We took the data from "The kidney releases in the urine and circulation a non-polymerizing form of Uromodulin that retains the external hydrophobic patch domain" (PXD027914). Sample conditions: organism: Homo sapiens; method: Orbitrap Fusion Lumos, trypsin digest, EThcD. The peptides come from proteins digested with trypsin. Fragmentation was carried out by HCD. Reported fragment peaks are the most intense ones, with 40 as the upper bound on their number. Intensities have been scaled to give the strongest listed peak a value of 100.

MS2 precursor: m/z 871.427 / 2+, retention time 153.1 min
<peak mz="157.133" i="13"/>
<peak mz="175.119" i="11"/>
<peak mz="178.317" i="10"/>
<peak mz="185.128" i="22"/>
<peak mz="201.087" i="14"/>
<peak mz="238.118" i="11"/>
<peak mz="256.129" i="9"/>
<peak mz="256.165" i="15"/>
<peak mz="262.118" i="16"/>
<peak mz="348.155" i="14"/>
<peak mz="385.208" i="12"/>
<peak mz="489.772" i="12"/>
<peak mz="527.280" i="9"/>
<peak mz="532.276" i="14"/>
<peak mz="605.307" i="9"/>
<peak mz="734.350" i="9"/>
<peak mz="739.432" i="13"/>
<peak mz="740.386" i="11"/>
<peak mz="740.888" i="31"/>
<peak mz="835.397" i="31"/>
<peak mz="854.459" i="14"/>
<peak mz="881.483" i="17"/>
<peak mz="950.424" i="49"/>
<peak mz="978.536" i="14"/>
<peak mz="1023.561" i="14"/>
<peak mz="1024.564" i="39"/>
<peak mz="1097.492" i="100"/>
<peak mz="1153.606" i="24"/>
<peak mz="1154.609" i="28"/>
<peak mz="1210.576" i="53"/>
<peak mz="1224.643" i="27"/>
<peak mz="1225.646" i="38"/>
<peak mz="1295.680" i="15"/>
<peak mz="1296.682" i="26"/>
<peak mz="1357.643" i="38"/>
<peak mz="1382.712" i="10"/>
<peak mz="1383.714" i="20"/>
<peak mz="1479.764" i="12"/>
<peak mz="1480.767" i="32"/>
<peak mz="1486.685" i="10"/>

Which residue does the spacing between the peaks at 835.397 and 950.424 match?
Peak-to-peak difference 115.027; matches aspartate (D), residue mass 115.027.

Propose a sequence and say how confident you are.
ALAEFLFDTEEAMVR [99%]

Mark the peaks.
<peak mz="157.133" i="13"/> a2
<peak mz="175.119" i="11"/> y1
<peak mz="178.317" i="10"/> none
<peak mz="185.128" i="22"/> b2
<peak mz="201.087" i="14"/> internal-AE
<peak mz="238.118" i="11"/> none
<peak mz="256.129" i="9"/> none
<peak mz="256.165" i="15"/> b3
<peak mz="262.118" i="16"/> none
<peak mz="348.155" i="14"/> internal-AEF
<peak mz="385.208" i="12"/> b4
<peak mz="489.772" i="12"/> none
<peak mz="527.280" i="9"/> none
<peak mz="532.276" i="14"/> b5
<peak mz="605.307" i="9"/> y5
<peak mz="734.350" i="9"/> y6
<peak mz="739.432" i="13"/> none
<peak mz="740.386" i="11"/> none
<peak mz="740.888" i="31"/> none
<peak mz="835.397" i="31"/> y7
<peak mz="854.459" i="14"/> none
<peak mz="881.483" i="17"/> none
<peak mz="950.424" i="49"/> y8
<peak mz="978.536" i="14"/> none
<peak mz="1023.561" i="14"/> none
<peak mz="1024.564" i="39"/> none
<peak mz="1097.492" i="100"/> y9
<peak mz="1153.606" i="24"/> none
<peak mz="1154.609" i="28"/> none
<peak mz="1210.576" i="53"/> y10
<peak mz="1224.643" i="27"/> none
<peak mz="1225.646" i="38"/> none
<peak mz="1295.680" i="15"/> none
<peak mz="1296.682" i="26"/> none
<peak mz="1357.643" i="38"/> y11
<peak mz="1382.712" i="10"/> none
<peak mz="1383.714" i="20"/> none
<peak mz="1479.764" i="12"/> none
<peak mz="1480.767" i="32"/> none
<peak mz="1486.685" i="10"/> y12